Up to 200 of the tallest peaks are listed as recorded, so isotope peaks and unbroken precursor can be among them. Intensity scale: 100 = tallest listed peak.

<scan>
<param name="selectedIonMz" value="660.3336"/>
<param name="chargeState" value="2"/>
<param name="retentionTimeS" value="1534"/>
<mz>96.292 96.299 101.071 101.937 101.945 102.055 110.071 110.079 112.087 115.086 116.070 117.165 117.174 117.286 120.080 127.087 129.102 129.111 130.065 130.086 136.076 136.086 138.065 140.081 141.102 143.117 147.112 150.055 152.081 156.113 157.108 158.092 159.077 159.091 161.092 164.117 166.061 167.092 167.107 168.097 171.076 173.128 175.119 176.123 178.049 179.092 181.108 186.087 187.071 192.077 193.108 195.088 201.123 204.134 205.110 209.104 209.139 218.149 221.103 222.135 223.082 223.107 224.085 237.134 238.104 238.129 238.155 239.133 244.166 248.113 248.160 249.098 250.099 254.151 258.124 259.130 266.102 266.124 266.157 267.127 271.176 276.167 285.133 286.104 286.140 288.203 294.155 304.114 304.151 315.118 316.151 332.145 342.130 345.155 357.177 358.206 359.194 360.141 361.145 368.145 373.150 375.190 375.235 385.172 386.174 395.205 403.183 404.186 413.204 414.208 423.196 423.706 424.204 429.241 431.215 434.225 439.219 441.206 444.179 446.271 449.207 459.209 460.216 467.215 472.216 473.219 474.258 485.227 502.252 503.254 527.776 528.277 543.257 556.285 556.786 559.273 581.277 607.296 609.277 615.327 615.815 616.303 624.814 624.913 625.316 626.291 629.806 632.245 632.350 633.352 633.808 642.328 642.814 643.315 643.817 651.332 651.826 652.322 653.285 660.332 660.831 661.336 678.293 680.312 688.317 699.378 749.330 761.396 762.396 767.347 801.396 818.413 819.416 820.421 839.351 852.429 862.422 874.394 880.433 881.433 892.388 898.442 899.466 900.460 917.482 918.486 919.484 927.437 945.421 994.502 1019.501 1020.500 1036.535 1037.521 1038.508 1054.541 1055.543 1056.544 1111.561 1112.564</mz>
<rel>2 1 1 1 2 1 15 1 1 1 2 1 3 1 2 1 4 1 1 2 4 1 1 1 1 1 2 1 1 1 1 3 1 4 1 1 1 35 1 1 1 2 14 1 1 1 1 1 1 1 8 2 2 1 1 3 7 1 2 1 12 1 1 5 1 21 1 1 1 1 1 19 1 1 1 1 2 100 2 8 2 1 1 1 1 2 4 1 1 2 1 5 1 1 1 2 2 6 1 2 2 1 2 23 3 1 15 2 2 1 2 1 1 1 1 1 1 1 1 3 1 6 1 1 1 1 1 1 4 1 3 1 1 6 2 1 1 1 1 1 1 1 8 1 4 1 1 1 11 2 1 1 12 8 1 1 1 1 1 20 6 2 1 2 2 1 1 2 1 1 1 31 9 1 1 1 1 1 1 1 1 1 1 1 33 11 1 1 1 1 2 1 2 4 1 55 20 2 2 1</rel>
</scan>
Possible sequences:
1. AH[+57.0215]HVGEWASLR (0.70)
Measured neutral mass: 1318.653 Da
Ions assigned:
175.12 → y1
288.20 → y2
375.24 → y3
446.27 → y4
632.35 → y5
761.40 → y6
818.41 → y7
917.48 → y8
1054.54 → y9
527.78 → y9^2+
624.81 → y10^2+
266.12 → b2
403.18 → b3
502.25 → b4
559.27 → b5
688.32 → b6
874.39 → b7
473.22 → b8^2+
157.11 → y1-H2O
158.09 → y1-NH3
271.18 → y2-NH3
358.21 → y3-NH3
429.24 → y4-NH3
615.33 → y5-NH3
899.47 → y8-H2O
1036.54 → y9-H2O
1037.52 → y9-NH3
615.82 → y10-H2O^2+
616.30 → y10-NH3^2+
248.11 → b2-H2O
385.17 → b3-H2O
238.13 → a2
375.19 → a3
474.26 → a4
651.33 → parent-H2O^2+
651.83 → parent-NH3^2+
660.33 → parent^2+
159.08 → internal AS
173.13 → internal SL-CO
187.07 → internal GE
201.12 → internal SL
209.14 → internal HV-CO
237.13 → internal HV
258.12 → internal WA
286.14 → internal VGE
294.16 → internal HVG
304.15 → internal H[+57.0215]H-CO
332.15 → internal H[+57.0215]H
345.16 → internal WAS
373.15 → internal GEW
423.20 → internal HVGE
431.22 → internal H[+57.0215]HV
472.22 → internal VGEW
102.06 → immonium E
110.07 → immonium H
112.09 → immonium R-NH3
159.09 → immonium W
176.12 → y1 isotope
239.13 → a2 isotope
267.13 → b2 isotope
386.17 → b3-H2O isotope
404.19 → b3 isotope
503.25 → b4 isotope
528.28 → y9^2+ isotope
625.32 → y10^2+ isotope
633.35 → y5 isotope
652.32 → parent-NH3^2+ isotope
660.83 → parent^2+ isotope
661.34 → parent^2+ 2nd isotope
762.40 → y6 isotope
819.42 → y7 isotope
820.42 → y7 2nd isotope
918.49 → y8 isotope
919.48 → y8 2nd isotope
1055.54 → y9 isotope
1056.54 → y9 2nd isotope

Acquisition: The material is from Escherichia coli. Protein cleavage by trypsin. Spectra were recorded on Q Exactive using HCD fragmentation.